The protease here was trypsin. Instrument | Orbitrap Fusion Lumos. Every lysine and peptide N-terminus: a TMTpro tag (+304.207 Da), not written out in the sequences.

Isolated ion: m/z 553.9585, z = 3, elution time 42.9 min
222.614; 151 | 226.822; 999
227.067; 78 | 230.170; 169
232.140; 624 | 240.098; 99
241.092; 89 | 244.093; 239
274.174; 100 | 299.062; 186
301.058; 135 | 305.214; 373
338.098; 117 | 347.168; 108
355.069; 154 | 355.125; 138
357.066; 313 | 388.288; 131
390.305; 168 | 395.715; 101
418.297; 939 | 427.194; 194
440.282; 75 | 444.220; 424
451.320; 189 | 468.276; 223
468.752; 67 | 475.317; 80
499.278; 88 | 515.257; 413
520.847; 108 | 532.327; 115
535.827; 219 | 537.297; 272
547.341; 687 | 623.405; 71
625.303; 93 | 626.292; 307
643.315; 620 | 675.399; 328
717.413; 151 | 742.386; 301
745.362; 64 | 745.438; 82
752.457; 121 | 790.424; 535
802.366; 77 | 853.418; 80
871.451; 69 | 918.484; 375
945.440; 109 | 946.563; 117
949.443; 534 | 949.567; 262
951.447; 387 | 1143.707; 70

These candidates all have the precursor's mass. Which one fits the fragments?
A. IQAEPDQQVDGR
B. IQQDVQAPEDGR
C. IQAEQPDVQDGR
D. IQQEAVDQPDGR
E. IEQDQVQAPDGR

Answer: E, IEQDQVQAPDGR. Count of matched b and y ions: 3 for A, 3 for B, 3 for C, 5 for D and 12 for E.

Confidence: high
Ions assigned: 222.614 [y4^2+], 232.140 [y2], 244.093 [int QD], 305.214 [cleaved tag], 347.168 [y3], 390.305 [a1], 418.297 [b1], 427.194 [y4-17], 444.220 [y4], 515.257 [y5], 547.341 [b2], 625.303 [y6-18], 626.292 [y6-17], 643.315 [y6], 675.399 [b3], 742.386 [y7], 790.424 [b4], 853.418 [y8-17], 918.484 [b5]